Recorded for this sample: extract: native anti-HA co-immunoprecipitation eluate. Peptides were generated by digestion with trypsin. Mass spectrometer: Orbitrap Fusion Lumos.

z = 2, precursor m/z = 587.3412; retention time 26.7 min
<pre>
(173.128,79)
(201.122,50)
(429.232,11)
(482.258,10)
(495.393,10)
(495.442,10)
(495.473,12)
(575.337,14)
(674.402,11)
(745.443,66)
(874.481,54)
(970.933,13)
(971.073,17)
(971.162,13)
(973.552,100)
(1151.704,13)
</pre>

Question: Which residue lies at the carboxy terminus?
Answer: K (lysine).

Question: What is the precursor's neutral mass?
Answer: By the relation M = (m/z − 1.00728) × 2, M is 1172.668 Da.

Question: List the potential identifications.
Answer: TVVEAVETVVK
Match confidence: very high

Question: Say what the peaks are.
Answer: y5+ at 575.34 | y6+ +V at 674.40 | y7+ +A at 745.44 | y8+ +E at 874.48 | y9+ +V at 973.55 | b2+ +TV at 201.12 | b4+ +VE at 429.23 | b5-H2O+ at 482.26 | a2+ at 173.13